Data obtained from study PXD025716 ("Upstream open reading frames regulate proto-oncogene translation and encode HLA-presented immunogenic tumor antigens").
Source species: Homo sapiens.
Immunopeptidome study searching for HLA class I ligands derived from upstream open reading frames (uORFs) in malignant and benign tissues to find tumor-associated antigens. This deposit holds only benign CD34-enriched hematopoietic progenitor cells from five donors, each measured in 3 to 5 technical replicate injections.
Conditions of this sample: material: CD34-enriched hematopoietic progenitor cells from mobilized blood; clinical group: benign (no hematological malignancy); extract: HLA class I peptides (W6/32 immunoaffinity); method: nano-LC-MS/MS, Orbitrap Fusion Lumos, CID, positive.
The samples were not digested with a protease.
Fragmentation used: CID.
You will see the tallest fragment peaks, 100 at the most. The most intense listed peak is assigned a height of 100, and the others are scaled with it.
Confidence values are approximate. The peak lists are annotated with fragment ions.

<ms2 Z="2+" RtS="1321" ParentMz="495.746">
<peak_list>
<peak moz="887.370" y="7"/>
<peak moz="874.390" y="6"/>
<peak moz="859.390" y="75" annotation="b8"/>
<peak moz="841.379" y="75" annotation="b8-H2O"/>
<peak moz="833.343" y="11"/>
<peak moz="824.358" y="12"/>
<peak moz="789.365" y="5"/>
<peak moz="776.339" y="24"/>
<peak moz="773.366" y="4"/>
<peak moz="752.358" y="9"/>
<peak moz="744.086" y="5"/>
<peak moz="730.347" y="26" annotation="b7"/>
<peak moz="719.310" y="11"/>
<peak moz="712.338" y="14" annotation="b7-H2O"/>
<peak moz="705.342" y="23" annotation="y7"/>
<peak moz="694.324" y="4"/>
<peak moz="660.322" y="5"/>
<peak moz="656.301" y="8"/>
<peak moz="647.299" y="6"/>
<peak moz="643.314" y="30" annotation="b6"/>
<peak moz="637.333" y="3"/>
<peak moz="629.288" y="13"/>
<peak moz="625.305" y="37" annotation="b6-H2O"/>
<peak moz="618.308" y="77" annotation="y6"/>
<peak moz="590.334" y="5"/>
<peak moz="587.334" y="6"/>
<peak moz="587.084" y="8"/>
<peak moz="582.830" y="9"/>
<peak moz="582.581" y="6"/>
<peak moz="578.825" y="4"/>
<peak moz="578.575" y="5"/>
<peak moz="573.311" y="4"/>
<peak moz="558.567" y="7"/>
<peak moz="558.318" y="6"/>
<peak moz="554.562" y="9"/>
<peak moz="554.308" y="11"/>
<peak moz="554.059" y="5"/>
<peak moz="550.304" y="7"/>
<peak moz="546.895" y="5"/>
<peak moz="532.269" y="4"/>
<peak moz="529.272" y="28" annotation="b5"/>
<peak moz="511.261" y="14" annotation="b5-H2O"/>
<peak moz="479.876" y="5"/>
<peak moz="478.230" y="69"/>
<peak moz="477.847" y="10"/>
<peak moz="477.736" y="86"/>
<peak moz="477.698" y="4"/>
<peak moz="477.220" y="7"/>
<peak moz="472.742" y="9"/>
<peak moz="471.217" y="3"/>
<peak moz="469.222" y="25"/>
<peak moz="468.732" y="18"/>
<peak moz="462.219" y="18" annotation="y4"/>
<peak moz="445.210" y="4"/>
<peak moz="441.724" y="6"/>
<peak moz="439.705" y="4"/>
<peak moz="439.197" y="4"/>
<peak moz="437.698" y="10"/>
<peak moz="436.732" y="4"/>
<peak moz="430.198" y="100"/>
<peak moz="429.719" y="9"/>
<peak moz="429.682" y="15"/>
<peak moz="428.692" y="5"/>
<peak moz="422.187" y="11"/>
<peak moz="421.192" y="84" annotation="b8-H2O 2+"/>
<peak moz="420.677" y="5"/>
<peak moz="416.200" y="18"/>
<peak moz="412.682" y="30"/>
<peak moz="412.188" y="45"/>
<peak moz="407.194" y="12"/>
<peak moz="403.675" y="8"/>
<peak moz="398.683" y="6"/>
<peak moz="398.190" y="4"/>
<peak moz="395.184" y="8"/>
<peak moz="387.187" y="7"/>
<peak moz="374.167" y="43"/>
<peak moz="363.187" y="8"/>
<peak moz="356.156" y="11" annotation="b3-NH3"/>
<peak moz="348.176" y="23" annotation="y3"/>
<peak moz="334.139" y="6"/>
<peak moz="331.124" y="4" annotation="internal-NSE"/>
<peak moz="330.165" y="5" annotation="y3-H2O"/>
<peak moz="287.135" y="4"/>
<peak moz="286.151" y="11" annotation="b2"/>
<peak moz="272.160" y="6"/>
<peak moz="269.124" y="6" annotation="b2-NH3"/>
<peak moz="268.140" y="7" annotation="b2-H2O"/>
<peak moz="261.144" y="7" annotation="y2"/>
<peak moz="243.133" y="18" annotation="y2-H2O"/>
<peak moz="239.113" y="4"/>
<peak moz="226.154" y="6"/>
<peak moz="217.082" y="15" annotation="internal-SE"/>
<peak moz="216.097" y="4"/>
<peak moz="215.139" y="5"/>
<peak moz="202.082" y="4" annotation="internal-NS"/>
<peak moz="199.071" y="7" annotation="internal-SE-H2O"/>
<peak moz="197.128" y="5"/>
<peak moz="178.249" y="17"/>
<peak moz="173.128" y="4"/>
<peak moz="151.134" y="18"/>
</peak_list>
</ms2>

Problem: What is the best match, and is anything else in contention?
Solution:
1. ERSGVNSEL [confident, 99%]